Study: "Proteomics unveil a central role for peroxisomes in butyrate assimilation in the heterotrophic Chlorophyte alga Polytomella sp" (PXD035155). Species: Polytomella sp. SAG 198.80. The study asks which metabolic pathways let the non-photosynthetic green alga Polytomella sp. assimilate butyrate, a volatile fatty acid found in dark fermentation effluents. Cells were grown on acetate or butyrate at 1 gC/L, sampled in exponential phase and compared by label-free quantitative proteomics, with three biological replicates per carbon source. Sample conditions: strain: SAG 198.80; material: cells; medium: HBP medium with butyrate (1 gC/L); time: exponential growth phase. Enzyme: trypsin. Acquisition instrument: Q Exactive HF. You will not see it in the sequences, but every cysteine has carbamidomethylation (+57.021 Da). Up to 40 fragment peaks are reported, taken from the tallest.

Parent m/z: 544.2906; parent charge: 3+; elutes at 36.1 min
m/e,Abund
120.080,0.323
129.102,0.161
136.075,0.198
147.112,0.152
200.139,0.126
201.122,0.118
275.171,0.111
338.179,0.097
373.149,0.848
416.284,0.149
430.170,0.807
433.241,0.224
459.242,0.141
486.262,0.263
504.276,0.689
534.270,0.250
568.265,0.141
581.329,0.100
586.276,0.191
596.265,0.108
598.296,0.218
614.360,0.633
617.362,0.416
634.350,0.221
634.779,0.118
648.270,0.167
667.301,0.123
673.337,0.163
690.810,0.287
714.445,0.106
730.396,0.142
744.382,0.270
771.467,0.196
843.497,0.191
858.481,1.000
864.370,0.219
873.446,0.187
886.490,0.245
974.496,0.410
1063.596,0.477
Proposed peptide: SLHM(+15.99)LFDGGQLGLVK
Probability correct: 90%
Other candidates: none
Mods: oxidation on M4; Formula: C73H119N19O21S; Mass error: -3.0 ppm; Share of listed intensity explained: 16%; Backbone bonds with an ion: 8 of 14; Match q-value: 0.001; Source protein: Large ribosomal subunit protein uL15/eL18 domain-containing protein (PPAR00522_LOCUS15275, A0A7S0VE23); Observed mass: 1629.850 Da
Marked peaks:
120.080 → F immonium
886.490 → y9
598.296 → b5
771.467 → y8
129.102 → y1-H2O
147.112 → y1
416.284 → y4
201.122 → b2
714.445 → y7
338.179 → b3